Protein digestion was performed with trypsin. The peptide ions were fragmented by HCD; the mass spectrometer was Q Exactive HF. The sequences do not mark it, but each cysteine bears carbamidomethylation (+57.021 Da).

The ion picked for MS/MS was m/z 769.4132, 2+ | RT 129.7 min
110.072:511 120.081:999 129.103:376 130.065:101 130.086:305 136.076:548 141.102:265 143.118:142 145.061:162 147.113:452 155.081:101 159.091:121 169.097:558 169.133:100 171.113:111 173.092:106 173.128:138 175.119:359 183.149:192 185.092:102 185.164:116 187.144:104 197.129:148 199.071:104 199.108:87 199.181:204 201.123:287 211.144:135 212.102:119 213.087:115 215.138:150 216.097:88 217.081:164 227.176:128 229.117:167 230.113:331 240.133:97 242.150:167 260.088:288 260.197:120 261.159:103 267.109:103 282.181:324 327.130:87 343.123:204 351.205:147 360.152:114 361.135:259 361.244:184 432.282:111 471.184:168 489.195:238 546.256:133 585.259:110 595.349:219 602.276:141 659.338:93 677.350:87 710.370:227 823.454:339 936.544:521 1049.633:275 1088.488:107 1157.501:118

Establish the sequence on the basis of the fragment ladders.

The neutral mass is 1536.812 Da for the 2+ precursor at m/z 769.4132.

y fragments, read from the C-terminus, starting with one water and one proton (19.018):
y1 147.113: +128.095 = K
y2 260.197: +113.084 = L/I
y3 361.244: +101.047 = T
y4 432.282: +71.038 = A
y5 595.349: +163.067 = Y
y6 710.370: +115.021 = D
y7 823.454: +113.084 = L/I
y8 936.544: +113.090 = L/I
y9 1049.633: +113.089 = L/I
MH+ minus the last y ion: 488.19 = a stretch of undetermined residues

b ladder from the N-terminus, baseline proton = 1.007:
b2 145.061: +144.054 = a gap, perhaps G + S
b3 260.088: +115.027 = D
b4 361.135: +101.047 = T
b5 489.195: +128.060 = Q
b6 602.276: +113.081 = L/I

The steps fix [144.054 Da]DTQLLLDYATLK, where a mass stands for residues that they leave open. L stands for leucine or isoleucine, which have the same mass.

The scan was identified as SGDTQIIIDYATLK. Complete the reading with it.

144.054 = SG (calculated 144.053)
Total: 1536.804 Da calculated, 1536.812 Da from the precursor.

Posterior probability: 99%
Fragment matches:
- y_1-H2O, 129.103
- y_1-NH3, 130.086
- imm(Y), 136.076
- b_2, 145.061
- y_1, 147.113
- b_3, 260.088
- y_2, 260.197
- b_4-H2O, 343.123
- b_4, 361.135
- y_3, 361.244
- y_4, 432.282
- b_5-H2O, 471.184
- b_5, 489.195
- b_6-NH3, 585.259
- y_5, 595.349
- b_6, 602.276
- y_6, 710.370
- y_7, 823.454
- y_8, 936.544
- y_9, 1049.633